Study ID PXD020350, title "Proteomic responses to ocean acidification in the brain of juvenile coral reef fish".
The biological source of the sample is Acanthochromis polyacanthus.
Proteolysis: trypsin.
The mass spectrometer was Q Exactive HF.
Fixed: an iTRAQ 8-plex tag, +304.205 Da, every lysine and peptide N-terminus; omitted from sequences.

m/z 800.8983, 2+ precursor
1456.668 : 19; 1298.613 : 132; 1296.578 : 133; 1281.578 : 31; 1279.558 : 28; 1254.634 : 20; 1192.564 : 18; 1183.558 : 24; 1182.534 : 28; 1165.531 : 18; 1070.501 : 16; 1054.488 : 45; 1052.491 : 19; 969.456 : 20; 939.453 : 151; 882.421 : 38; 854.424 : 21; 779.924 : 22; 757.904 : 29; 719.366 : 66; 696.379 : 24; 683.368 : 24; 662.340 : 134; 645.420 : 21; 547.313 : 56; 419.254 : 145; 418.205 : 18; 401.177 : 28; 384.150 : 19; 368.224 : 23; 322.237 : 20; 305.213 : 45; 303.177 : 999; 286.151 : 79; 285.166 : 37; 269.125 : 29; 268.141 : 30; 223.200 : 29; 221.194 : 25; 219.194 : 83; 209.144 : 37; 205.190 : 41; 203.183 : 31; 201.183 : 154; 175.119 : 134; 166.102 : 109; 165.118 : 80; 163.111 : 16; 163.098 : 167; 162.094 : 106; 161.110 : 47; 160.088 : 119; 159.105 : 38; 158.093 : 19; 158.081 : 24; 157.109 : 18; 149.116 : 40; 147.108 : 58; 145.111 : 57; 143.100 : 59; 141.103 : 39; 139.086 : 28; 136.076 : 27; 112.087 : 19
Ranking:
  NQDGYSTIDQR (prob. 0.99)
Modifications: only the fixed ones; Formula: C59[13C]7H105N20[15N]O25; Monoisotopic mass: 1599.7796 Da; Error: +1.5 ppm; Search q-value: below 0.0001; Order not shown by the fragments: none
Peak annotations: 303.177 (y2+), 939.453 (y8+), 419.254 (b1+), 175.119 (y1+), 662.340 (b3+), 1298.613 (b9+), 286.151 (y2-NH3+), 719.366 (b4+), 547.313 (b2+), 1054.488 (y9+), 305.213 (intact tag), 882.421 (b5+), 285.166 (y2-H2O+), 1281.578 (b9-NH3+), 401.177 (y3-NH3+), 1182.534 (y10+), 136.076 (immonium Y), 854.424 (a5+), 969.456 (b6+), 158.093 (y1-NH3+), 1052.491 (b7-H2O+), 112.087 (immonium R-NH3), 418.205 (y3+), 157.109 (y1-H2O+), 1070.501 (b7+)